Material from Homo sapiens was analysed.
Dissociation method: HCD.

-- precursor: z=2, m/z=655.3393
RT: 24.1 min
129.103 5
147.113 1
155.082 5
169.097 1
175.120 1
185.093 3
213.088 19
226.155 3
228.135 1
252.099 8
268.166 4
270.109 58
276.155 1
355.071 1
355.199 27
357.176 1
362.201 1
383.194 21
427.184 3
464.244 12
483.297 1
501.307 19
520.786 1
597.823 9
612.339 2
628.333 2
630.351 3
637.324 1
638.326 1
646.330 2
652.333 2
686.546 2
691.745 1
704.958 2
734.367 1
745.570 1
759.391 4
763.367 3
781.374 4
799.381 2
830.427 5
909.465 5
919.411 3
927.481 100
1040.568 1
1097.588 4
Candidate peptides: {"DPGLPAEEPKEK": 0.99}
Formula: C57H92N14O21
Precursor error: +6.0 ppm
Protein's organism: Homo sapiens
Observed mass: 1308.664 Da
Assigned peaks: [(129.103, "y1-H2O"), (147.113, "y1"), (155.082, "internal PG"), (169.097, "internal PA"), (185.093, "a2"), (213.088, "b2"), (226.155, "internal PK"), (252.099, "b3-H2O"), (268.166, "internal PGL"), (270.109, "b3"), (276.155, "y2"), (355.199, "a4"), (383.194, "b4"), (427.184, "internal PAEE"), (464.244, "y8^2+"), (483.297, "y4-H2O"), (501.307, "y4"), (520.786, "y9^2+"), (597.823, "y11^2+"), (612.339, "y5-H2O"), (630.351, "y5"), (646.330, "p-H2O^2+"), (652.333, "internal PAEEPK"), (759.391, "y6"), (830.427, "y7"), (909.465, "y8-H2O"), (927.481, "y8"), (1040.568, "y9"), (1097.588, "y10")]